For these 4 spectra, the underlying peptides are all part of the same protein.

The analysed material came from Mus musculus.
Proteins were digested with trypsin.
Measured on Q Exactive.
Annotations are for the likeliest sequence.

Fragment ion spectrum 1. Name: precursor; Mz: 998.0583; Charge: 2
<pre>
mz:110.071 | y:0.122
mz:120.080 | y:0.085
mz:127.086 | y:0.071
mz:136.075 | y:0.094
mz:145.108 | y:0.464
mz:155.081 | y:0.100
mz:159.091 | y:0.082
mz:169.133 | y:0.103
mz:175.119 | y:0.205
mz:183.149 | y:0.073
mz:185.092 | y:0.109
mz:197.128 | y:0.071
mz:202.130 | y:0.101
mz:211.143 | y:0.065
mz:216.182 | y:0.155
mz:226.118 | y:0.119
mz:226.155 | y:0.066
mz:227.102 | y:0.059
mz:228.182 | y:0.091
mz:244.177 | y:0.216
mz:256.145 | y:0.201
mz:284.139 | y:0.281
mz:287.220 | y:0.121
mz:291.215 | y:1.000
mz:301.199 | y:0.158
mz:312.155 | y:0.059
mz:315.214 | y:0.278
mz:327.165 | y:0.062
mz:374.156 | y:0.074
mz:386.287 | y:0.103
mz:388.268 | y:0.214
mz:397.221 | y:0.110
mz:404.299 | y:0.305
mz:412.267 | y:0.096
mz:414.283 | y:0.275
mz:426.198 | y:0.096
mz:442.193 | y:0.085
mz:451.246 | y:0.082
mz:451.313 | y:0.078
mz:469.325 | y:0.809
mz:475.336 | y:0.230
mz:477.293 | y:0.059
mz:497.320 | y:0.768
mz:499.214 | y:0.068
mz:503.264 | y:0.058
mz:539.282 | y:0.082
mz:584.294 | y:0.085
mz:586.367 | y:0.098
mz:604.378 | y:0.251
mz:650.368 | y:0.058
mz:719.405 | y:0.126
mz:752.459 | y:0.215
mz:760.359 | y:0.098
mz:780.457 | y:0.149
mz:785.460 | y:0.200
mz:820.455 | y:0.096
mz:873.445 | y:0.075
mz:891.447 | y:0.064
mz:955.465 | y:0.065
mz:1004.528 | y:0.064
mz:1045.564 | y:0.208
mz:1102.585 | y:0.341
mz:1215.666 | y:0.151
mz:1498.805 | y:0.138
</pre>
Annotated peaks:
291.215	y1 +K[iTRAQ4plex]
404.299	y2 +I
475.336	y3 +A
604.378	y4 +E
719.405	y5 +D
820.455	y6 +T
1045.564	y8 +PQ
1102.585	y9 +G
1215.666	y10 +L
1498.805	y12 +PW
244.177	b1 +[iTRAQ4plex]-V
301.199	b2 +G
497.320	b4 +PV
780.457	b6 +PW
386.287	y2-H2O
586.367	y4-H2O
216.182	a1
469.325	a4
752.459	a6
127.086	int(GP-CO)
155.081	int(GP)
169.133	int(PV-CO)
197.128	int(PV)
226.118	int(PQ)
256.145	int(PW-CO)
284.139	int(PW)
327.165	int(PQT)
397.221	int(PWL)
442.193	int(PQTD)
650.368	int(PVPWLG)
159.091	imm. W
145.108	tag ion
Best hit: [iTRAQ4plex]-VGPVPWLGPQTDEAIK[iTRAQ4plex]
Match probability: 99%

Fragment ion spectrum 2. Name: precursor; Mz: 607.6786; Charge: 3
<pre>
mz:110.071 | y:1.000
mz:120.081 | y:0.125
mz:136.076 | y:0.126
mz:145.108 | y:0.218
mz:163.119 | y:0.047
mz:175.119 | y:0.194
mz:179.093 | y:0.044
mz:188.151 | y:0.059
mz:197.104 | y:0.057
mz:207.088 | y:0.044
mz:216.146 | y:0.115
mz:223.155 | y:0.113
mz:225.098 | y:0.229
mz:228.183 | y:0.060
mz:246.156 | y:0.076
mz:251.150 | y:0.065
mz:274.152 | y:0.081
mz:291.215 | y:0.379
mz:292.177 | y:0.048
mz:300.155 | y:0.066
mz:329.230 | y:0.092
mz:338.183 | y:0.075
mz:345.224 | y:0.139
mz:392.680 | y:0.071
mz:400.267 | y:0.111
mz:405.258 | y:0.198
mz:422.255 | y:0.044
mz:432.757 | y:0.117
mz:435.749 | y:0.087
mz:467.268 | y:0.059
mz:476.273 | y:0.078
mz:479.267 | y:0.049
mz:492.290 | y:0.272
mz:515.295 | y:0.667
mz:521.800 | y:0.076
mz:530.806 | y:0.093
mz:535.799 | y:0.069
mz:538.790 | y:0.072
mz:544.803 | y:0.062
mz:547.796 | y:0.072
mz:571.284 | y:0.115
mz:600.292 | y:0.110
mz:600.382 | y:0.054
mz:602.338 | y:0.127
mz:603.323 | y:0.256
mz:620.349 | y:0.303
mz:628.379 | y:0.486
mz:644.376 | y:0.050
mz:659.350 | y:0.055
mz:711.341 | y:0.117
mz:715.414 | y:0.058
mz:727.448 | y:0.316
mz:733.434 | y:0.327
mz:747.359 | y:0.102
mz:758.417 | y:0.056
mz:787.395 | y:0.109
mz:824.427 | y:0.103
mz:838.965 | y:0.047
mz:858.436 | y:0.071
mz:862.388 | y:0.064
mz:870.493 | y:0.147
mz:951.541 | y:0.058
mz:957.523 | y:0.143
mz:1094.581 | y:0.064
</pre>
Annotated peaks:
291.215	y1 +K[iTRAQ4plex]
405.258	y2 +N
492.290	y3 +S
620.349	y4 +Q
733.434	y5 +I
870.493	y6 +H
435.749	y6++
957.523	y7 +S
479.267	y7++
1094.581	y8 +H
547.796	y8++
216.146	b1 +[iTRAQ4plex]-A
329.230	b2 +L
400.267	b3 +A
515.295	b4 +D
628.379	b5 +L
727.448	b6 +V
432.757	b7++ +H
951.541	b8 +S
476.273	b8++
544.803	b9++ +H
602.338	y4-H2O
603.323	y4-NH3
538.790	y8-H2O++
467.268	b8-H2O++
535.799	b9-H2O++
188.151	a1
600.382	a5
197.104	int(HS-CO)
207.088	int(HS-H2O)
223.155	int(HI-CO)
225.098	int(HS)
251.150	int(HI)
300.155	int(LAD)
338.183	int(SHI)
110.071	imm. H
145.108	tag ion
Best hit: [iTRAQ4plex]-ALADLVHSHIQSNK[iTRAQ4plex]
Match probability: 99%

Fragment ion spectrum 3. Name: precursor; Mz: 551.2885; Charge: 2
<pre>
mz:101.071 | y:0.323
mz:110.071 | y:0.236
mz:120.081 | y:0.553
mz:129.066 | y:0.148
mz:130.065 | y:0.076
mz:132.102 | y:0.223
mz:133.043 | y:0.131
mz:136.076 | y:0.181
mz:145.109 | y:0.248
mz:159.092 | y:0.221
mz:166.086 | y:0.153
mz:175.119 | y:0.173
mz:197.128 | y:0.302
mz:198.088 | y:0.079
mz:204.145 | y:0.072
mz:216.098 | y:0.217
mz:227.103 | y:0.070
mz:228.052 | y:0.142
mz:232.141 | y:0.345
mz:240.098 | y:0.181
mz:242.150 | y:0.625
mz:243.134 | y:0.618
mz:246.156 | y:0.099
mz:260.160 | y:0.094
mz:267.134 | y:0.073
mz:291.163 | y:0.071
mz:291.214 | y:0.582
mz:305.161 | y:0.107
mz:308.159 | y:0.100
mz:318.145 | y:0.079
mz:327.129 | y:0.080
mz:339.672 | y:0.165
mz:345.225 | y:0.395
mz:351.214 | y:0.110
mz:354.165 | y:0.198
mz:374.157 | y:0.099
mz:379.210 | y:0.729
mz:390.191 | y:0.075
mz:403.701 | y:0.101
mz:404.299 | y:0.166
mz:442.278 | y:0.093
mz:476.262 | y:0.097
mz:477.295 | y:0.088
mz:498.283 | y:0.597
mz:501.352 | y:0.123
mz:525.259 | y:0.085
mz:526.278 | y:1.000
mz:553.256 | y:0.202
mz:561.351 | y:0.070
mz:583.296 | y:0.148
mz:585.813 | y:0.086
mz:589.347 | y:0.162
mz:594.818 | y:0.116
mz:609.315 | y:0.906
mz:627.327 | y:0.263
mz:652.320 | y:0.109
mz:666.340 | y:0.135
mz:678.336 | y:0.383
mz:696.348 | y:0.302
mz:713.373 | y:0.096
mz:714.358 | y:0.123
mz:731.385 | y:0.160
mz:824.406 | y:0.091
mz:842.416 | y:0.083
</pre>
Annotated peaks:
132.102	y1 +L
260.160	y2 +Q
232.141	b1 +[iTRAQ4plex]-S
379.210	b2 +F
526.278	b3 +F
627.327	b4 +T
714.358	b5 +S
842.416	b6 +Q
242.150	y2-H2O
243.134	y2-NH3
609.315	b4-H2O
696.348	b5-H2O
824.406	b6-H2O
204.145	a1
351.214	a2
498.283	a3
198.088	int(SQ-H2O)
216.098	int(SQ)
101.071	imm. Q
120.081	imm. F
145.109	tag ion
Best hit: [iTRAQ4plex]-SFFTSQQL
Match probability: 99%

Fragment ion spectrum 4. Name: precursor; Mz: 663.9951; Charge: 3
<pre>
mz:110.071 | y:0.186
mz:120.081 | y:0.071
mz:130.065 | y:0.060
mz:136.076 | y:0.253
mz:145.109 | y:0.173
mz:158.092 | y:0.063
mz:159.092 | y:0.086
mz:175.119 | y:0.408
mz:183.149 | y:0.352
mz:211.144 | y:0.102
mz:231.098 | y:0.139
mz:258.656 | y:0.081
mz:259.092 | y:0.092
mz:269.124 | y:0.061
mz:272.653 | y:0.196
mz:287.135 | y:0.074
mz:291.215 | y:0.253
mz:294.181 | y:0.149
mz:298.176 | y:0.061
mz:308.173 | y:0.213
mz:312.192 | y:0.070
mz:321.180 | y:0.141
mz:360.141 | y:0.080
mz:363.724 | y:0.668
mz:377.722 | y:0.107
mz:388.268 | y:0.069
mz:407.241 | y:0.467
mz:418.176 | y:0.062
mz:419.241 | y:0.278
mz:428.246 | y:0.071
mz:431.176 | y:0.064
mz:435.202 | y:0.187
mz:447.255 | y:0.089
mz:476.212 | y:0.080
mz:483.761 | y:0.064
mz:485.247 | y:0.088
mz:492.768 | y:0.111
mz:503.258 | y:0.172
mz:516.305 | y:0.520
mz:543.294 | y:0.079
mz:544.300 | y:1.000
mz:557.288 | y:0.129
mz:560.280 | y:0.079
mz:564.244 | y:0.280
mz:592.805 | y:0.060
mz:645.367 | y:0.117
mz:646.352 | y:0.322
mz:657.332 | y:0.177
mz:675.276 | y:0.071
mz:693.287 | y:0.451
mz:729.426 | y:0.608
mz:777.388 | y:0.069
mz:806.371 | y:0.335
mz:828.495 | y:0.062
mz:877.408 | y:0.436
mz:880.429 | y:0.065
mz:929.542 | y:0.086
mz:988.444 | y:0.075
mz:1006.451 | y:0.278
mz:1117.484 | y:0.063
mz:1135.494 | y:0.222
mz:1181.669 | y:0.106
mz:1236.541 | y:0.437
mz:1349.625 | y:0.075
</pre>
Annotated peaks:
175.119	y1 +R
435.202	y3 +ME
564.244	y4 +E
693.287	y5 +E
806.371	y6 +I
877.408	y7 +A
1006.451	y8 +E
1135.494	y9 +E
1236.541	y10 +T
1349.625	y11 +L
308.173	b1 +[iTRAQ4plex]-Y
407.241	b2 +V
544.300	b3 +H
272.653	b3++
321.180	b4++ +P
377.722	b5++ +L
428.246	b6++ +T
492.768	b7++ +E
557.288	b8++ +E
592.805	b9++ +A
158.092	y1-NH3
287.135	y2-NH3
418.176	y3-NH3
675.276	y5-H2O
988.444	y8-H2O
1117.484	y9-H2O
419.241	b6-H2O++
483.761	b7-H2O++
516.305	a3
183.149	int(PL-CO)
211.144	int(PL)
231.098	int(TE)
259.092	int(EE)
294.181	int(PLT-H2O)
312.192	int(PLT)
360.141	int(TEE)
431.176	int(TEEA)
110.071	imm. H
136.076	imm. Y
145.109	tag ion
Best hit: [iTRAQ4plex]-YVHPLTEEAIEEMER
Match probability: 99%

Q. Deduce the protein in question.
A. Ferrochelatase, mitochondrial (Fech, P22315).

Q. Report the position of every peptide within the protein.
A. YVHPLTEEAIEEMER (164-178), VGPVPWLGPQTDEAIK (304-319), ALADLVHSHIQSNK (379-392), SFFTSQQL (415-422).

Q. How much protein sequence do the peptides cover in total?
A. The coverage comes to 53 of 422 residues, or 13%.